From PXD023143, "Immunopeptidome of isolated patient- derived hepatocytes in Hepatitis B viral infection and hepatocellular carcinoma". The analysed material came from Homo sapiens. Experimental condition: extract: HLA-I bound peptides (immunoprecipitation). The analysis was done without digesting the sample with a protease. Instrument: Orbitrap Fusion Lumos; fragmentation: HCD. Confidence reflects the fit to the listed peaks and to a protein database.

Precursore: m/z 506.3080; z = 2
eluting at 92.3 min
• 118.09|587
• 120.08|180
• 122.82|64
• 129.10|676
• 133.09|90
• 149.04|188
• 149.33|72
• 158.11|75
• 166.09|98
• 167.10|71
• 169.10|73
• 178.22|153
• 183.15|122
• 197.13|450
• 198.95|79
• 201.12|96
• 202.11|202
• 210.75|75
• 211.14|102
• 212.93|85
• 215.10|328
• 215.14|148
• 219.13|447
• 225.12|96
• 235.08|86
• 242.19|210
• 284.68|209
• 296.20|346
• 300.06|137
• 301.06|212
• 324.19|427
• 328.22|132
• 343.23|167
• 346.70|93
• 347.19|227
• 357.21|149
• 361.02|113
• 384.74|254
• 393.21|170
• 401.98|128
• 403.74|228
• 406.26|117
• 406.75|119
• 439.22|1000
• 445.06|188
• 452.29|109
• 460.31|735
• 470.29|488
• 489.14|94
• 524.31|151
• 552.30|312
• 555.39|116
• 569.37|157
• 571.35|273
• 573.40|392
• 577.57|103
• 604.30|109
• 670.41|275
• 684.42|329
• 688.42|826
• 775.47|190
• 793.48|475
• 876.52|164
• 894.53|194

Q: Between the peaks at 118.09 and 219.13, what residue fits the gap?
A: That is a gap of 101.04, so it matches threonine (T) (residue mass 101.05).

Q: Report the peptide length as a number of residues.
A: Number of residues: 9.

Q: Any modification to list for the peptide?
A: Yes (cyclisation to pyroglutamate on the N-terminus).

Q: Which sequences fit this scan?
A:
1) [-17.0265]-QLVDLKLTV 99%

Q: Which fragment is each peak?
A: 118.09 -> y_1; 219.13 -> y_2; 460.31 -> y_4; 573.40 -> y_5; 688.42 -> y_6; 225.12 -> b_2; 324.19 -> b_3; 439.22 -> b_4; 552.30 -> b_5; 793.48 -> b_7; 894.53 -> b_8; 201.12 -> y_2-H2O; 555.39 -> y_5-H2O; 670.41 -> y_6-H2O; 775.47 -> b_7-H2O; 876.52 -> b_8-H2O; 197.13 -> a_2; 296.20 -> a_3; 524.31 -> a_5; 215.10 -> internal VD; 215.14 -> internal LT; 242.19 -> internal LK; 343.23 -> internal KLT; 357.21 -> internal DLK; 470.29 -> internal DLKL

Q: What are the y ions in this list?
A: y1, y2, y4, y5 and y6.

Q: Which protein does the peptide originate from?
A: Microtubule-associated protein RP/EB family member 3 (MAPRE3, Q9UPY8), residues 208 to 216.